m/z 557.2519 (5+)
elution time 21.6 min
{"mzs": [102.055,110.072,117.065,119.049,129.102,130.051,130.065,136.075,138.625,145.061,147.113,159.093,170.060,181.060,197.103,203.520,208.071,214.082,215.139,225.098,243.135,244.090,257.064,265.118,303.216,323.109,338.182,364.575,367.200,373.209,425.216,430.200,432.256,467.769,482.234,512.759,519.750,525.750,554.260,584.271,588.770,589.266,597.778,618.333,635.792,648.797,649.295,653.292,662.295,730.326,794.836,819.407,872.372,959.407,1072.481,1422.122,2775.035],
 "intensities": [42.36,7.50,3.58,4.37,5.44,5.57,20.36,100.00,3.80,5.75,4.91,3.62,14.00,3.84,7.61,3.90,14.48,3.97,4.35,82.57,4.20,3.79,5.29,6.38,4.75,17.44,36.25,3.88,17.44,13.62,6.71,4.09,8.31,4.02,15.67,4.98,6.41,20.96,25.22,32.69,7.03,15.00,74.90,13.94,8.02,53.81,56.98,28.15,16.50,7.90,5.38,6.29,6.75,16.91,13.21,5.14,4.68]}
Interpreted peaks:
  147.113 y(1) +K
  303.216 y(2) +R
  432.256 y(3) +E
  618.333 y(4) +W
  819.407 y(6) +NS
  482.234 y(8)^2 +GS
  525.750 y(9)^2 +S
  554.260 y(10)^2 +G
  597.778 y(11)^2 +S
  662.295 y(12)^2 +E
  225.098 b(2) +SH
  338.182 b(3) +I
  425.216 b(4) +S
  519.750 b(10)^2
  584.271 b(11)^2 +E
  648.797 b(12)^2 +E
  730.326 b(13)^2 +Y
  794.836 b(14)^2 +E
  129.102 y(1)-H2O
  588.770 y(11)-H2O^2
  589.266 y(11)-NH3^2
  653.292 y(12)-H2O^2
  197.103 a(2)
  117.065 internal SG-CO
  145.061 internal SG
  430.200 internal RESG
  102.055 imm E
  110.072 imm H
  136.075 imm Y
  159.093 imm W
  649.295 b(12)^2+i
Match: SHISPSRESGEEYESGSGSNSWERK
Confidence in the match: very strong
Precursor error: +0.2 ppm; Explained intensity: 77%; Source protein: Filaggrin-2 (FLG2, Q5D862); Species: Homo sapiens; Precursor neutral mass: 2781.223 Da

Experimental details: The material is from Homo sapiens. The sample: method: Q Exactive, LC-MS/MS. The digestion used trypsin. How were the ions fragmented? By HCD.